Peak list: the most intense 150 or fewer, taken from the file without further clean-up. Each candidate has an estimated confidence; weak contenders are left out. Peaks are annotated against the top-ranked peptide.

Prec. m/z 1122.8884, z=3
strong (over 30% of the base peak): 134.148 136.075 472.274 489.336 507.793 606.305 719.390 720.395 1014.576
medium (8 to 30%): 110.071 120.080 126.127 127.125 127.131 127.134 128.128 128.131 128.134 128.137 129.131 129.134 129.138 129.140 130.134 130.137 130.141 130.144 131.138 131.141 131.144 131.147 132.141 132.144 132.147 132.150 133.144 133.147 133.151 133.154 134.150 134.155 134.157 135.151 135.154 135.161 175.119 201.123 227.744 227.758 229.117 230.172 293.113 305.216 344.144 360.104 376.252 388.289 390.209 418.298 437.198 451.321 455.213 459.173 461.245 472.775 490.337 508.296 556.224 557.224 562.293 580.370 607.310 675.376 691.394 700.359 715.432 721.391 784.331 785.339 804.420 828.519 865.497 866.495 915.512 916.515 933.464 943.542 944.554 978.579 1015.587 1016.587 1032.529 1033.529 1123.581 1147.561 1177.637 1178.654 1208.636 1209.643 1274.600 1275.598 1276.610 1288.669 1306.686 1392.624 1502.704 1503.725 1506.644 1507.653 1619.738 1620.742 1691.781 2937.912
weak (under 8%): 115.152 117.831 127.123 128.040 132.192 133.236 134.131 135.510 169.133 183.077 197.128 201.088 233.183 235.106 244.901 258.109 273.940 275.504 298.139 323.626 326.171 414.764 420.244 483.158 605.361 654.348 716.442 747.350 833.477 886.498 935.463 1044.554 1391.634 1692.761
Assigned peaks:
175.119 → y1 +R
390.209 → y3 +SQ
461.245 → y4 +A
562.293 → y5 +T
675.376 → y6 +L
804.420 → y7 +E
933.464 → y8 +E
1032.529 → y9 +V
1147.561 → y10 +D
1276.610 → y11 +E
1391.634 → y12 +D
1506.644 → y13 +D
1619.738 → y14 +L
376.252 → b1 +[TMTpro]-A
489.336 → b2 +I
715.432 → b4 +PE
828.519 → b5 +L
943.542 → b6 +D
1014.576 → b7 +A
1177.637 → b8 +Y
1306.686 → b9 +E
1288.669 → b9-H2O
258.109 → internal AEG
344.144 → internal LDD
360.104 → internal DDE
455.213 → internal PELD
459.173 → internal DEDV
136.075 → immonium Y
305.216 → tag ion
126.127 → reporter ion
127.123 → reporter ion
127.125 → reporter ion
127.131 → reporter ion
127.134 → reporter ion
128.128 → reporter ion
128.131 → reporter ion
128.134 → reporter ion
128.137 → reporter ion
129.131 → reporter ion
129.134 → reporter ion
129.138 → reporter ion
129.140 → reporter ion
130.134 → reporter ion
130.137 → reporter ion
130.141 → reporter ion
130.144 → reporter ion
131.138 → reporter ion
131.141 → reporter ion
131.144 → reporter ion
131.147 → reporter ion
132.141 → reporter ion
132.144 → reporter ion
132.147 → reporter ion
132.150 → reporter ion
133.144 → reporter ion
133.147 → reporter ion
133.151 → reporter ion
133.154 → reporter ion
134.148 → reporter ion
134.150 → reporter ion
134.155 → reporter ion
134.157 → reporter ion
135.151 → reporter ion
135.154 → reporter ion
135.161 → reporter ion
490.337 → b2+i
1015.587 → b7+i
1016.587 → b7+2i
1033.529 → y9+i
1507.653 → y13+i
1620.742 → y14+i
Peptide: [TMTpro]-AIPELDAYEAEGLALDDEDVEELTASQR (confidence 99%)
Calculated mass: 3365.6323 Da; Error: +3.3 ppm; Matched intensity: 60%; Bonds covered: 21 of 27; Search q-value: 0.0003; Protein match: DNA replication licensing factor MCM2 (MCM2, P49736); Protein's organism: Homo sapiens; Order not shown by the fragments: P3-E4, A10-A14, S26-Q27

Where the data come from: Organism: Homo sapiens. Sample details: material: cells. The protein sample was treated with trypsin for digestion. Which fragmentation method? HCD.